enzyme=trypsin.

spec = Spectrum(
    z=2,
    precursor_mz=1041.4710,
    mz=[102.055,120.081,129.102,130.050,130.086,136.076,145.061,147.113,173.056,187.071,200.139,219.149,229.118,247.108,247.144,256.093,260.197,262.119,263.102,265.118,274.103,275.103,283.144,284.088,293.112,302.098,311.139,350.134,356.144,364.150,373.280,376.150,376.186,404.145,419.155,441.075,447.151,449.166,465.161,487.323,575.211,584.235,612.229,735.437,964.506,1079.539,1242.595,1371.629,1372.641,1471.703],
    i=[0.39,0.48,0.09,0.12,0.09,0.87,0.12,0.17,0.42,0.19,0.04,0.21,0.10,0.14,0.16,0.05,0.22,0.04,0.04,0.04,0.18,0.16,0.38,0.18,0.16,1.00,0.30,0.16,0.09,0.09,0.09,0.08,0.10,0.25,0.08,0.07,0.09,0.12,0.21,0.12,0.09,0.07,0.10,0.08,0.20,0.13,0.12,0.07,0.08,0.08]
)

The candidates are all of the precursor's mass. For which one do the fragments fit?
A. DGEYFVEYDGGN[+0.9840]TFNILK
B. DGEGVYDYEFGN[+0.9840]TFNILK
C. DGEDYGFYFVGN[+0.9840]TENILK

Which one? A, DGEYFVEYDGGN[+0.9840]TFNILK.

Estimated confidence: 95%
Annotated peaks: Imm-E 102.06, Imm-F 120.08, y1-H2O 129.10, y1-NH3 130.09, Imm-Y 136.08, a2 145.06, y1 147.11, b2 173.06, internal GE 187.07, internal FV-CO 219.15, internal VE 229.12, internal FV 247.14, y2 260.20, internal FN 262.12, internal EY-CO 265.12, a3 274.10, internal EY-H2O 275.10, internal YF-CO 283.14, b3-H2O 284.09, internal EY 293.11, b3 302.10, internal YF 311.14, internal GEY 350.13, internal N[+0.9840]TF 364.15, y3 373.28, internal FVE 376.19, b4-H2O 447.15, b4 465.16, y4 487.32, a5 584.24, b5 612.23, y6 735.44, y9 964.51, y10 1079.54, y11 1242.60, y12 1371.63, y12 isotope 1372.64